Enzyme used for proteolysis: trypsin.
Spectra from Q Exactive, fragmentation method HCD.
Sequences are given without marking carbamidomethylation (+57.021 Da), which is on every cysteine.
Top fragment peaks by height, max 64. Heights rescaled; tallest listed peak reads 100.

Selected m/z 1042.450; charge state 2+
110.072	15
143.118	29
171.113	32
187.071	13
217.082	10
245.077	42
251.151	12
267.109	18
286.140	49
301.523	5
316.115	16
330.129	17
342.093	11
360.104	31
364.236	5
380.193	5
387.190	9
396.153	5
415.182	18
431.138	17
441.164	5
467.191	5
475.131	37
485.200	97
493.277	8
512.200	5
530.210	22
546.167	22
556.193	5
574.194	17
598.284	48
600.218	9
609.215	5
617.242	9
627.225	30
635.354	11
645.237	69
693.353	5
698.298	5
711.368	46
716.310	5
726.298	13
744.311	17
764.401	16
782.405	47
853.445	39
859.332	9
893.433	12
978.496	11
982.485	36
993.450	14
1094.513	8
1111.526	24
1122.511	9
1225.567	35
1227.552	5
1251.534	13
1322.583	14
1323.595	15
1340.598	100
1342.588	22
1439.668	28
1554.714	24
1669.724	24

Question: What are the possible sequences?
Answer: VADEDDVDNEEAALLHEEA
Assignment confidence: 0.99

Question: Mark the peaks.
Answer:
y4+	485.20
y5+ +L	598.28
y6+ +L	711.37
y7+ +A	782.41
y8+ +A	853.45
y9+ +E	982.49
y10+ +E	1111.53
y11+ +N	1225.57
y12+ +D	1340.60
y13+ +V	1439.67
y15+ +DD	1669.72
b2+ +VA	171.11
b3+ +D	286.14
b4+ +E	415.18
b5+ +D	530.21
b6+ +D	645.24
b7+ +V	744.31
b8+ +D	859.33
y3-H2O+	330.13
y4-H2O+	467.19
y6-H2O+	693.35
y7-H2O+	764.40
y12-H2O+	1322.58
b5-H2O+	512.20
b6-H2O+	627.23
b7-H2O+	726.30
a2+	143.12
a4+	387.19
a6+	617.24
a7+	716.31
int(AD)	187.07
int(DE-CO)	217.08
int(DE)	245.08
int(LH)	251.15
int(HE)	267.11
int(ADE)	316.12
int(DED-H2O)	342.09
int(DED)	360.10
int(LLH)	364.24
int(LHE)	380.19
int(HEE)	396.15
int(ADED)	431.14
int(DEDD)	475.13
int(LLHE)	493.28
immonium H	110.07
y12-H2O+ iso1	1323.60

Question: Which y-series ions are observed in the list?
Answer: y4, y5, y6, y7, y8, y9, y10, y11, y12, y13 and y15.

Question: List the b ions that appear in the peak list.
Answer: b2, b3, b4, b5, b6, b7 and b8.

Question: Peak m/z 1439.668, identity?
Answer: At m/z 1439.668: y13+, corresponding to the last 13 residues (VDNEEAALLHEEA), charge 1+.

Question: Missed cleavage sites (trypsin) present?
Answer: No, none.